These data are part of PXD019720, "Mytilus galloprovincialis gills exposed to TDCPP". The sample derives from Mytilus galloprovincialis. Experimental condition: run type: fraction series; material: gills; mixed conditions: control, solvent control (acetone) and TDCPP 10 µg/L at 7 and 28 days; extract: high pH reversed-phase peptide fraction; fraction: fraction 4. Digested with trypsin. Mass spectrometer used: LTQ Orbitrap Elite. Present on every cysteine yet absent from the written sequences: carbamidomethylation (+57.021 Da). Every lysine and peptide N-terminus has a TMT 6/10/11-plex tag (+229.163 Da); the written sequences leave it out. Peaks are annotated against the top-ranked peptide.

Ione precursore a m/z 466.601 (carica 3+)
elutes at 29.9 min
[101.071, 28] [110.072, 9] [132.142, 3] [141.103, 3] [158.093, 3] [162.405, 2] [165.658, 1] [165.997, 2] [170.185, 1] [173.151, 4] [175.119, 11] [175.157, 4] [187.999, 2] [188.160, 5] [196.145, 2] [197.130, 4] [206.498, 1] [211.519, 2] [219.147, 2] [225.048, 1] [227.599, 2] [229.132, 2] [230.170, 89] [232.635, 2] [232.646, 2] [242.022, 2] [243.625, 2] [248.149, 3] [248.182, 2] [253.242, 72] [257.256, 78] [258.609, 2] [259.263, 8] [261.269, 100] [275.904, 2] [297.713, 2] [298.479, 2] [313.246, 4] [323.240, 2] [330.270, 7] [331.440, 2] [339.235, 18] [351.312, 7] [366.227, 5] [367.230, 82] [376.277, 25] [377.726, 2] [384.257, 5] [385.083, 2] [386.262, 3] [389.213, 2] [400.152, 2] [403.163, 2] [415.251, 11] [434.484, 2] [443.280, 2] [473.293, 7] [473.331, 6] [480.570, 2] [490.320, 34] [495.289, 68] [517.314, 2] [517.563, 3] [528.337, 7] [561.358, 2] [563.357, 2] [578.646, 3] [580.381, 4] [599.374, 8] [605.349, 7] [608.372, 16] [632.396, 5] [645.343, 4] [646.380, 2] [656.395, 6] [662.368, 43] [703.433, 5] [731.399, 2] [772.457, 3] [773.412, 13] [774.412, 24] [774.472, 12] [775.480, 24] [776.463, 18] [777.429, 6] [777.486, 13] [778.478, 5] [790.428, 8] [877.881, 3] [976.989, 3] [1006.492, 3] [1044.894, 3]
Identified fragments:
101.07 imm Q
110.07 imm H
230.17 intact tag
248.15 b2++
339.24 a1+
367.23 b1+
376.28 y1+
473.29 y2-NH3+
490.32 y2+
495.29 b2+
580.38 a3+
605.35 y3+
608.37 b3+
645.34 y4-NH3+
662.37 y4+
790.43 y5+
Top candidate: HQLQGDNK
Confidence in the match: 0.99
Monoisotopic mass: 1396.7829 Da
Matched intensity: 43%
Cleavages seen: 7 of 7
Protein's organism: Mytilus galloprovincialis
Observed mass: 1396.781 Da
Residues the ladder does not order: none